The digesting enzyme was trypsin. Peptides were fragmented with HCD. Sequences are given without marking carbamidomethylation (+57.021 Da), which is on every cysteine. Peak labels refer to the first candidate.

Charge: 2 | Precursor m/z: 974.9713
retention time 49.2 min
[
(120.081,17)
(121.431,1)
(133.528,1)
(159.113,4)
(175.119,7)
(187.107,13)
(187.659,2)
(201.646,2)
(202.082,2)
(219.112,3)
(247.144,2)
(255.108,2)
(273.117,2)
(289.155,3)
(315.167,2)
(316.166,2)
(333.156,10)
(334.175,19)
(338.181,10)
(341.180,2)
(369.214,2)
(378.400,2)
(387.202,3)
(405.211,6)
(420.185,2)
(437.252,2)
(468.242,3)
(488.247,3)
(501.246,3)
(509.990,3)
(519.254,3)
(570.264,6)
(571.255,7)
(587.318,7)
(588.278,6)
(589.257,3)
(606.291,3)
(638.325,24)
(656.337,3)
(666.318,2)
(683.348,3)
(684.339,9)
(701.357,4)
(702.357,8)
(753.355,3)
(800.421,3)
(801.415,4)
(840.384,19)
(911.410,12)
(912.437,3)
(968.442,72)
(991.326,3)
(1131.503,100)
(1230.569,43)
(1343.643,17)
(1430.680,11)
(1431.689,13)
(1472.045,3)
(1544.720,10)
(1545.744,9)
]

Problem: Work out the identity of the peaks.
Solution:
175.119: y1
338.181: y2
437.252: y3
638.325: y5
753.355: y6
840.384: y7
911.410: y8
968.442: y9
1131.503: y10
1230.569: y11
1343.643: y12
1430.680: y13
1544.720: y14
187.107: b2
334.175: b3
405.211: b4
519.254: b5
606.291: b6
316.166: b3-18
387.202: b4-18
501.246: b5-18
588.278: b6-18
589.257: b6-17
701.357: b7-18
702.357: b7-17
800.421: b8-18
801.415: b8-17
159.113: a2
202.082: internal-NS
219.112: internal-FA
247.144: internal-VF
255.108: internal-ANS-18
273.117: internal-ANS
315.167: internal-NSL
333.156: internal-FAN
420.185: internal-FANS
120.081: Imm-F
1431.689: y13 isotope

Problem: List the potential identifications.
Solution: SVFANSLVYGASDSNVYR
Assignment confidence: 0.99

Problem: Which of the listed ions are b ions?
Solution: b2, b3, b4, b5 and b6.

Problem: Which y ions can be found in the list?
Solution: y1, y2, y3, y5, y6, y7, y8, y9, y10, y11, y12, y13 and y14.

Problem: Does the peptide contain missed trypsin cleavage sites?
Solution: No site was missed.